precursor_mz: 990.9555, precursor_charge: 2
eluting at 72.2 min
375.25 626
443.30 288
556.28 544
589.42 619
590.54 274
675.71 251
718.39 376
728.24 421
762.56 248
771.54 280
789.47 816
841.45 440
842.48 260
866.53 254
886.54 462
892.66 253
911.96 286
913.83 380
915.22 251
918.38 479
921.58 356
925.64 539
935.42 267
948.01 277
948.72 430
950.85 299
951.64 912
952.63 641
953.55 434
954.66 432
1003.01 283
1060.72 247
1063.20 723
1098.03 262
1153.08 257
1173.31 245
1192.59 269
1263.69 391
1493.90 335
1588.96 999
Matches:
1. [+42.0106]-AEAEISDYAAEAETLAER [almost certain, 99%]
Molecular formula: C83H129N21O35
Theoretical neutral mass: 1979.8960 Da
Precursor error: +0.2 ppm
Explained intensity: 36%
Cleavages seen: 9 of 17
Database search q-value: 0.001
Species: Pelagomonas calceolata
Order not fixed by the main ion series: A1-E4, S6-Y8, A16-R18
Fragment annotation:
789.47	y7
375.25	y3
589.42	y5
556.28	b5
918.38	y8
1263.69	b12
718.39	y6
921.58	b8
1493.90	b14
443.30	b4
771.54	y7-H2O
590.54	y5 isotope
1192.59	b11
1060.72	y10

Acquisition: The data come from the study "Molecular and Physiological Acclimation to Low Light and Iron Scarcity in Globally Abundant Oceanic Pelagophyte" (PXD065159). The sample was sourced from Pelagomonas calceolata. Conditions of this sample: strain: CCMP1756; material: cells; medium: Aquil synthetic seawater; mixed conditions: iron replete, deplete and resupply at high and low light, day and night, plus pooled reference; fraction: 3. Protease for the digest: trypsin. How were the spectra acquired? On LTQ Orbitrap Velos, using CID. The fragment scans are low resolution (about ±0.5 m/z).